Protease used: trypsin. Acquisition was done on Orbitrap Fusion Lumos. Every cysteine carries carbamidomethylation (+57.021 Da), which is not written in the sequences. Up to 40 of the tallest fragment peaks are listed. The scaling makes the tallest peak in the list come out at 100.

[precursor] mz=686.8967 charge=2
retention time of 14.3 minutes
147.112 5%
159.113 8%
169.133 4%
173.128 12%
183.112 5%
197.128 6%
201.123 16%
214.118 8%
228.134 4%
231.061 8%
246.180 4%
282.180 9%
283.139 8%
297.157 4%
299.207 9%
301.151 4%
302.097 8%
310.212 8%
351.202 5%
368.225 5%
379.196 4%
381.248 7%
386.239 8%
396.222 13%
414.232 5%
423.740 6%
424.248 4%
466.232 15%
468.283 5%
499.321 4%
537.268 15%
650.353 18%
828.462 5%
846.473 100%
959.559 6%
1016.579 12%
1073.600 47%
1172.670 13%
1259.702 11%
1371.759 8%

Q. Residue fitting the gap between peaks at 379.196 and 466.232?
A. The gap equals 87.036 and corresponds to serine (S), which has a residue mass of 87.032.

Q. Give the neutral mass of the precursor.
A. 1371.779 Da; that is (m/z − 1.00728) times 2.

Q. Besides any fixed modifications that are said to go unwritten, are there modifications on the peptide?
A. Nope.

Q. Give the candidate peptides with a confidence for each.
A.
1. ISVGGLPVLASMTK (99%)

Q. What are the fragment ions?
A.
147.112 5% y1
159.113 8% unassigned
169.133 4% PV-CO internal
173.128 12% a2
183.112 5% b2-H2O
197.128 6% PV internal
201.123 16% b2
214.118 8% VGG internal
228.134 4% GGL internal
231.061 8% unassigned
246.180 4% unassigned
282.180 9% b3-H2O
283.139 8% unassigned
297.157 4% unassigned
299.207 9% unassigned
301.151 4% SVGG internal
302.097 8% unassigned
310.212 8% LPV internal
351.202 5% unassigned
368.225 5% unassigned
379.196 4% y3
381.248 7% PVLA internal
386.239 8% a5
396.222 13% b5-H2O
414.232 5% b5
423.740 6% y8(2+)
424.248 4% unassigned
466.232 15% y4
468.283 5% PVLAS internal
499.321 4% unassigned
537.268 15% y5
650.353 18% y6
828.462 5% y8-H2O
846.473 100% y8
959.559 6% y9
1016.579 12% y10
1073.600 47% y11
1172.670 13% y12
1259.702 11% y13
1371.759 8% unassigned